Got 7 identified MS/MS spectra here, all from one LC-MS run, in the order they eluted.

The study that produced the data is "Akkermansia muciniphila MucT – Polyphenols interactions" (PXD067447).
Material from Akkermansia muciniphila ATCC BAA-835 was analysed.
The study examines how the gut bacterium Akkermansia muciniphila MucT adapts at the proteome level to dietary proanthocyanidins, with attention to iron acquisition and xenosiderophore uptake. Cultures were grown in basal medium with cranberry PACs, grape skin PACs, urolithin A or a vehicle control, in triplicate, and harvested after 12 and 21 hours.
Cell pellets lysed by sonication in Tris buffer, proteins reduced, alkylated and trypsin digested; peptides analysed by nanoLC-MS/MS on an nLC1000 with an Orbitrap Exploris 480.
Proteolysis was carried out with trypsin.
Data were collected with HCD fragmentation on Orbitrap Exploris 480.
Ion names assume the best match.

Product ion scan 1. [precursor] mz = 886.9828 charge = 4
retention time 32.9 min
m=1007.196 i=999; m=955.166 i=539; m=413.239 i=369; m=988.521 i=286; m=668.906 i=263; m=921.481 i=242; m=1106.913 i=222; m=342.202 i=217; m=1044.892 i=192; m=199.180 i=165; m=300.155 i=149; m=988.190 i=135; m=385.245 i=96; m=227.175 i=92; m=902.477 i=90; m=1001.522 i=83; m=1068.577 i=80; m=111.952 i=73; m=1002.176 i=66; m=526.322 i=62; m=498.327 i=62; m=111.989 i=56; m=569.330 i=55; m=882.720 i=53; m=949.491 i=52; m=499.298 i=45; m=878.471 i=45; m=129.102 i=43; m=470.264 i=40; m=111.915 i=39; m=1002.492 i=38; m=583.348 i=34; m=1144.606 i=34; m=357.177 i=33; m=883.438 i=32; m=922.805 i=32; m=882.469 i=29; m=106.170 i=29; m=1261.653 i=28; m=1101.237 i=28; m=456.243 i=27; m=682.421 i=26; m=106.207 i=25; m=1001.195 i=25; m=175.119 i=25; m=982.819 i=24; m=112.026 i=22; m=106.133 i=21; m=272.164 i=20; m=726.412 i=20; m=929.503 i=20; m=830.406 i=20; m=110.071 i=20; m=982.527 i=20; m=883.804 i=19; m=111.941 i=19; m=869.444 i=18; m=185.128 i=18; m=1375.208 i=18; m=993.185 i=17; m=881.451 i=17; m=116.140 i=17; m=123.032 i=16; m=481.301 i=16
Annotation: y1 at 175.119; y4 at 499.298; y11 2+ at 668.906; y12 2+ at 726.412; y24 3+ at 921.481; y25 3+ at 955.166; y26 3+ at 988.190; y27 3+ at 1007.196; y28 3+ at 1044.892; y29 3+ at 1068.577; y30 3+ at 1106.913; y31 3+ at 1144.606; b2 at 227.175; b3 at 342.202; b4 at 413.239; b5 at 526.322; b6 at 583.348; b25 3+ at 902.477; a2 at 199.180; a4 at 385.245; a5 at 498.327; precursor-H2O 4+ at 882.469; precursor-NH3 4+ at 882.720; internal AI at 185.128; internal LDA at 300.155; internal EIN at 357.177; internal IEIN at 470.264; immonium H at 110.071; y26 3+ 13C at 988.521
Assignment: ILDAIGVTGGTNVQFAHNREDNRIIVIEINPR - 90%

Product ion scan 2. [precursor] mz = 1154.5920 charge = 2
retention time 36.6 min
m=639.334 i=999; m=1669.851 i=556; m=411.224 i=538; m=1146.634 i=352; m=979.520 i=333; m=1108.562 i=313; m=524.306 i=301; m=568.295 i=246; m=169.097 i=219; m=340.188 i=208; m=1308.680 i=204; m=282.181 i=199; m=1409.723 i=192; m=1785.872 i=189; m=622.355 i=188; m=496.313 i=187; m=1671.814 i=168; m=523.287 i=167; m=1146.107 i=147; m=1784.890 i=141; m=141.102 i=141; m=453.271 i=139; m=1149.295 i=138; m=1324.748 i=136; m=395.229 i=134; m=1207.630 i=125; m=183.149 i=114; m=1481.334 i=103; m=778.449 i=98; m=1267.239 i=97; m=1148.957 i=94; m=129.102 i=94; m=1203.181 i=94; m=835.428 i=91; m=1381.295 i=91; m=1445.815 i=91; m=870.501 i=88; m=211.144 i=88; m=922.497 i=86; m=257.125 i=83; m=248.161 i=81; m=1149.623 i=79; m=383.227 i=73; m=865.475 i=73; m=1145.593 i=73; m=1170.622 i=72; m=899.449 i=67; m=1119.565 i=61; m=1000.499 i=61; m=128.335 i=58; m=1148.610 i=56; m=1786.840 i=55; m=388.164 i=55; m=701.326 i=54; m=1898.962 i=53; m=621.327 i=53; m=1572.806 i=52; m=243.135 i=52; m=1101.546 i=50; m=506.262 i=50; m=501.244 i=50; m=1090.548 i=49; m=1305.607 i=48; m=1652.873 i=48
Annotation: y2 at 248.161; y3 at 395.229; y4 at 523.287; y5 at 622.355; y7 at 778.449; y8 at 865.475; y9 at 922.497; y10 at 979.520; y11 at 1108.562; y12 at 1207.630; y13 at 1308.680; y14 at 1409.723; y16 at 1669.851; y16 2+ at 835.428; b2 at 169.097; b3 at 282.181; b4 at 411.224; b5 at 524.306; b6 at 639.334; b8 at 899.449; b9 at 1000.499; b10 at 1101.546; y1-H2O at 129.102; y4-NH3 at 506.262; y11-H2O at 1090.548; b6-H2O at 621.327; a2 at 141.102; a4 at 383.227; a5 at 496.313; precursor-H2O 2+ at 1145.593; internal PI-CO at 183.149; internal PI at 211.144; internal IE at 243.135; internal PIE at 340.188; internal PIEL at 453.271; internal PIELD at 568.295
Assignment: APIELDPYTTVEGGSGVVQFTK - 99%

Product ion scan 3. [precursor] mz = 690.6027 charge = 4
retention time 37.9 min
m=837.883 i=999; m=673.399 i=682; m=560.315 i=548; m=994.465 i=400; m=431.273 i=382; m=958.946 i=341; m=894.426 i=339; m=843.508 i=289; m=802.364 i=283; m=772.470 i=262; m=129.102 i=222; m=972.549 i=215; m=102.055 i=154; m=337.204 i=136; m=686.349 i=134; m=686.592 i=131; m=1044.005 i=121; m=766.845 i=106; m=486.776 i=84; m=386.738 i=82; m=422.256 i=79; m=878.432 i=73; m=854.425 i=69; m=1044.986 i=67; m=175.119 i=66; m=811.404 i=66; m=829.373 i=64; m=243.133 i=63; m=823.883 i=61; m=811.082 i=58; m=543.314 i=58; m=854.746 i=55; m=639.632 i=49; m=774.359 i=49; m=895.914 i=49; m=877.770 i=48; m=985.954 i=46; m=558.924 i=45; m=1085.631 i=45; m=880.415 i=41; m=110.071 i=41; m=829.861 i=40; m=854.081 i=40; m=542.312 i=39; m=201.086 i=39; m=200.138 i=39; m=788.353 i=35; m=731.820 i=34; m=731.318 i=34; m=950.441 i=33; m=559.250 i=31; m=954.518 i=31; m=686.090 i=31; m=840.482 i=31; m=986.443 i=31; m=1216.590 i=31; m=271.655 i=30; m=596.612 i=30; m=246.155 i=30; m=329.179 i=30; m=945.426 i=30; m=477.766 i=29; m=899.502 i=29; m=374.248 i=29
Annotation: y1 at 175.119; y2 at 246.155; y3 at 374.248; y4 at 431.273; y5 at 560.315; y6 at 673.399; y6 2+ at 337.204; y7 at 772.470; y7 2+ at 386.738; y8 at 843.508; y8 2+ at 422.256; y9 at 972.549; y9 2+ at 486.776; y10 at 1085.631; y10 2+ at 543.314; y24 3+ at 811.082; y25 3+ at 854.081; y26 3+ at 877.770; b2 at 200.138; b3 at 329.179; b14 2+ at 731.318; b15 2+ at 766.845; b16 2+ at 802.364; b17 2+ at 837.883; b17 3+ at 558.924; b18 2+ at 894.426; b18 3+ at 596.612; b19 2+ at 958.946; b19 3+ at 639.632; b20 2+ at 994.465; b21 2+ at 1044.005; y5-H2O at 542.312; y5-H2O 2+ at 271.655; y9-H2O 2+ at 477.766; b17-NH3 2+ at 829.373; b19-NH3 2+ at 950.441; b20-NH3 2+ at 985.954; precursor-H2O 4+ at 686.090; precursor-NH3 4+ at 686.349; internal AE at 201.086; internal IE at 243.133; immonium E at 102.055; b14 2+ 13C at 731.820
Assignment: KAEGEGMEMVGRGEAAAIEAVLEGKAR - 99%

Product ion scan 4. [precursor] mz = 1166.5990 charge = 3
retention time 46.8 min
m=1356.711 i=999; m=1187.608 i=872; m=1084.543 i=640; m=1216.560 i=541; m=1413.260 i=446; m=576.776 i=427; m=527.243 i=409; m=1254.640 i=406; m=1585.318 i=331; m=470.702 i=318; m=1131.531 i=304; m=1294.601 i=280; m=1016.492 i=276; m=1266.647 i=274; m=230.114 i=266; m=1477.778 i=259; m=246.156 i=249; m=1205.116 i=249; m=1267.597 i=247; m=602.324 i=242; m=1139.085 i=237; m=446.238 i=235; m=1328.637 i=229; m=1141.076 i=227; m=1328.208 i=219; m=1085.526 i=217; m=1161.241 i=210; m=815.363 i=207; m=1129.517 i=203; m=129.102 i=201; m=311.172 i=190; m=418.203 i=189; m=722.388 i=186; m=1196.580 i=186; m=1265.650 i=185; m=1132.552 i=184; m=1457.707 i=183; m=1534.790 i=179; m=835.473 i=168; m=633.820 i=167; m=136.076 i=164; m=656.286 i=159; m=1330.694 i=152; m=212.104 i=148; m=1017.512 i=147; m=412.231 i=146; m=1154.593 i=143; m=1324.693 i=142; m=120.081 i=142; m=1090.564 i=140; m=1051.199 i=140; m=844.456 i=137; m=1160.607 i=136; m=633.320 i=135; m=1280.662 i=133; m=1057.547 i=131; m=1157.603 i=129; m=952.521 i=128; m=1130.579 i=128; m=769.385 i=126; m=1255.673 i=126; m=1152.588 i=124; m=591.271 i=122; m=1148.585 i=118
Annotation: y5 at 591.271; y7 at 815.363; y11 at 1129.517; y12 at 1216.560; y14 at 1457.707; y20 2+ at 1084.543; y21 2+ at 1141.076; y22 2+ at 1205.116; y23 2+ at 1254.640; y25 2+ at 1356.711; y26 2+ at 1413.260; y27 2+ at 1477.778; y28 2+ at 1534.790; y29 2+ at 1585.318; b3 at 230.114; b13 at 1330.694; y21-NH3 2+ at 1132.552; y22-NH3 2+ at 1196.580; b3-H2O at 212.104; b4-H2O at 311.172; b6-NH3 at 527.243; b7-NH3 at 656.286; b8-NH3 at 769.385; precursor-H2O 3+ at 1160.607; immonium F at 120.081
Assignment: GATVTNELGFVQLPWKALDQISGGSISHEEGTR - 90%

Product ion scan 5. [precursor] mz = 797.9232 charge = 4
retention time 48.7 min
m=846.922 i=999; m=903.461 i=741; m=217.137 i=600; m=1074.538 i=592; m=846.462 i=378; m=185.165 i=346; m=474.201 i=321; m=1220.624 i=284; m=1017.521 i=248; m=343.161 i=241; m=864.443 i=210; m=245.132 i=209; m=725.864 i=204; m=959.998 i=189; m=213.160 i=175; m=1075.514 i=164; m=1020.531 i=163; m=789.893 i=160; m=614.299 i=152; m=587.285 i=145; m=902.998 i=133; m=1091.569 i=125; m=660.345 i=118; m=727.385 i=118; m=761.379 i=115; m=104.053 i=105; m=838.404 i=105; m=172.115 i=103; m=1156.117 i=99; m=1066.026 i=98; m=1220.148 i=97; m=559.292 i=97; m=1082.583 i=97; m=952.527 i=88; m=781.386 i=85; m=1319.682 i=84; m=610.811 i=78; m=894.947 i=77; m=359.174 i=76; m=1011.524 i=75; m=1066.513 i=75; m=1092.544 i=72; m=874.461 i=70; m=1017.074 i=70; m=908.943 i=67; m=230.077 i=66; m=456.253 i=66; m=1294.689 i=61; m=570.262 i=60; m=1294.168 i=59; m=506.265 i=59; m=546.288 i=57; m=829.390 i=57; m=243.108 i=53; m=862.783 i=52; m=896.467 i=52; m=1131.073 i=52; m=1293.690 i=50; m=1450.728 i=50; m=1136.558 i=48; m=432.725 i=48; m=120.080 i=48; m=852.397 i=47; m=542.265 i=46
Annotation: y7 at 761.379; y8 at 874.461; y9 at 1011.524; y9 2+ at 506.265; y12 at 1294.689; y16 2+ at 846.462; y17 2+ at 902.998; y18 2+ at 952.527; y19 2+ at 1017.074; y20 2+ at 1082.583; y21 2+ at 1156.117; y23 2+ at 1220.148; y24 2+ at 1293.690; y24 3+ at 862.783; y25 3+ at 896.467; b2 at 213.160; a2 at 185.165; immonium M at 104.053; immonium F at 120.080
Assignment: IVSTTTFGAFMEVLPGKDGLIHISELAEGR - 90%
Probable second peptide in the scan: MINDLINQM[Oxidation]VEAGVHLGHQTR/3 at m/z 798.06, with b2 at 245.132; b3 at 359.174; b4 at 474.201; b5 at 587.285; y13 at 1450.728

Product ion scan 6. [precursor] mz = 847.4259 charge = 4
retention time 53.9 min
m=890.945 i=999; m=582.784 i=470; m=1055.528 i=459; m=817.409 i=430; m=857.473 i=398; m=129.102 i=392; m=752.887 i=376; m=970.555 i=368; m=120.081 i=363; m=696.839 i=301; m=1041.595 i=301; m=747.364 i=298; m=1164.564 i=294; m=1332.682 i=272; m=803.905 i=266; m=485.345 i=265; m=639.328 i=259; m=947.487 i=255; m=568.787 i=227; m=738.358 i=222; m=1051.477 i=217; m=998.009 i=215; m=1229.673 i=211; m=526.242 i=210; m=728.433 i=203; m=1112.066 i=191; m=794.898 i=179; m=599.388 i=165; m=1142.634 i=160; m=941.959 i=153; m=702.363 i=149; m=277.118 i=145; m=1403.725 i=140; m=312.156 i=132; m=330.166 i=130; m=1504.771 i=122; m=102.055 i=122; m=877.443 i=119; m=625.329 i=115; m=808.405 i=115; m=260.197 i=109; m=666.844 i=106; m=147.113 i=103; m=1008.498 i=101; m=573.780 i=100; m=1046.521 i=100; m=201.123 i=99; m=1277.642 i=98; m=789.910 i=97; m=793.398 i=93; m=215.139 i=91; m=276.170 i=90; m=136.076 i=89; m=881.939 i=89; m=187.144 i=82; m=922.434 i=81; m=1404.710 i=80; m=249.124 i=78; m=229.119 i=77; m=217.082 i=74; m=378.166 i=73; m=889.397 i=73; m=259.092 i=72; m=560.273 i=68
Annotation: y1 at 147.113; y2 at 260.197; y4 at 485.345; y5 at 599.388; y6 at 728.433; y7 at 857.473; y8 at 970.555; y9 at 1041.595; y10 at 1142.634; y11 at 1229.673; y12 at 1332.682; y12 2+ at 666.844; y13 at 1403.725; y13 2+ at 702.363; y14 at 1504.771; y14 2+ at 752.887; y15 2+ at 817.409; y16 2+ at 890.945; y17 2+ at 947.487; y18 2+ at 998.009; y19 2+ at 1055.528; y20 2+ at 1112.066; b2 at 276.170; b6 at 793.398; b7 at 922.434; b8 at 1051.477; b8 2+ at 526.242; b9 at 1164.564; b9 2+ at 582.784; b10 at 1277.642; b10 2+ at 639.328; b11 2+ at 696.839; b12 2+ at 747.364; b13 2+ at 803.905; b14 2+ at 877.443; b15 2+ at 941.959; y1-H2O at 129.102; y15-H2O 2+ at 808.405; y16-H2O 2+ at 881.939; y19-H2O 2+ at 1046.521; b9-H2O 2+ at 573.780; b12-H2O 2+ at 738.358; b13-H2O 2+ at 794.898; internal TL-CO at 187.144; internal LD-CO at 201.123; internal TL at 215.139; internal DT at 217.082; internal LD at 229.119; internal FE-CO at 249.124; internal EE at 259.092; internal FE at 277.118; internal LDT-H2O at 312.156; internal LDT at 330.166; internal FET at 378.166; immonium E at 102.055; immonium F at 120.081
Assignment: FKKEMEEELLDTLFETACSTALEENPKLK - 99%

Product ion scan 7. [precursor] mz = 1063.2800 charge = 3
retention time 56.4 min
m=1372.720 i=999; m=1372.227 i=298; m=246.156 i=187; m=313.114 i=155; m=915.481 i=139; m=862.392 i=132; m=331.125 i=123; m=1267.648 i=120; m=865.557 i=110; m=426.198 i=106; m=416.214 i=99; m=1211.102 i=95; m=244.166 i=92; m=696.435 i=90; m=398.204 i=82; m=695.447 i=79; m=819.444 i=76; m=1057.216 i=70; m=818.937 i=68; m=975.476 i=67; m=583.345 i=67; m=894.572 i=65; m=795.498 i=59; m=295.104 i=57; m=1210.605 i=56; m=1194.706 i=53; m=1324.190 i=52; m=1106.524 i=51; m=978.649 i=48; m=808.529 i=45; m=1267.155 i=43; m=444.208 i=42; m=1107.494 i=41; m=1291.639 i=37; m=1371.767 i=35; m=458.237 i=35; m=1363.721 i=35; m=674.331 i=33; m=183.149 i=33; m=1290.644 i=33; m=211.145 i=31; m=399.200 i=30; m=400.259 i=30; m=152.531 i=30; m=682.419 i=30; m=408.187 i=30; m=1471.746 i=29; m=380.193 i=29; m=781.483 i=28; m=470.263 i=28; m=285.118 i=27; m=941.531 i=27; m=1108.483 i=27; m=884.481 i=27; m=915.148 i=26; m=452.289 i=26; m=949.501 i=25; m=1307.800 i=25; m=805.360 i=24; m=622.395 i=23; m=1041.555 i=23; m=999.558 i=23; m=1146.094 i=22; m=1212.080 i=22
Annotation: y2 at 244.166; y4 at 400.259; y7 at 695.447; y8 at 808.529; y9 at 865.557; y10 at 978.649; y12 at 1194.706; y13 at 1307.800; b5 at 470.263; b6 at 583.345; b7 at 696.435; b8 at 795.498; b9 at 894.572
Assignment: LGLDALIVVGGDGSQSTALLLSEIGLPVVGVPK - 90%
Probable second peptide in the scan: EGGSIPIIEEMKRVLGADALMLGMCLPDAR/3 at m/z 1062.55, with y2 at 246.156; b4 at 331.125; b5 at 444.208; y4 at 458.237; y6 at 674.331; y8 at 862.392; y9 at 975.476; y10 at 1106.524; y12 at 1290.644